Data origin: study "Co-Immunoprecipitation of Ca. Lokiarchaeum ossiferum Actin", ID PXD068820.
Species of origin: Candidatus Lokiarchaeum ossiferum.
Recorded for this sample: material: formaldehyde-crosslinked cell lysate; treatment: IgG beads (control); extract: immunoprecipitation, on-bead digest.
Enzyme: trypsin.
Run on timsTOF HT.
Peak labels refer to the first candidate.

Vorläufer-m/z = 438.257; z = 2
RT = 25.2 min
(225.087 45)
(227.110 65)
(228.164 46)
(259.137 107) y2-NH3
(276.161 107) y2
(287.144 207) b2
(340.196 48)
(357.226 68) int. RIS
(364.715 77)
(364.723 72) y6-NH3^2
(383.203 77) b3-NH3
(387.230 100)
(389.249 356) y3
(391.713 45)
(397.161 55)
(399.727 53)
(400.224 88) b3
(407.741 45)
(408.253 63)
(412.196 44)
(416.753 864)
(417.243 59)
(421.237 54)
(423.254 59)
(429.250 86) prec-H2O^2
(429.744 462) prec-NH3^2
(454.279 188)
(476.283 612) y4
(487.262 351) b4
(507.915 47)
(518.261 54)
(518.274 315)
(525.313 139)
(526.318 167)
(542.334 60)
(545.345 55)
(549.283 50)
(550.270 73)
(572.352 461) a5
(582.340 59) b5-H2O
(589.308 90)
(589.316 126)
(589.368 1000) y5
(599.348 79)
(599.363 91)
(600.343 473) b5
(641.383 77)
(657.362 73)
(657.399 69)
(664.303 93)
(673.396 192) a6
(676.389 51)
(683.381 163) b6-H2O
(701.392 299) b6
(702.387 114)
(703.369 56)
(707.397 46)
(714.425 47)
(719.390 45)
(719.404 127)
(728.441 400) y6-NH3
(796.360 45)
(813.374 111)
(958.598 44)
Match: (+43.01)-SRISITR
Probability: 85%
Modified residues: carbamylation on the N-terminus; Matched intensity: 57%; Bonds covered: 5 of 6; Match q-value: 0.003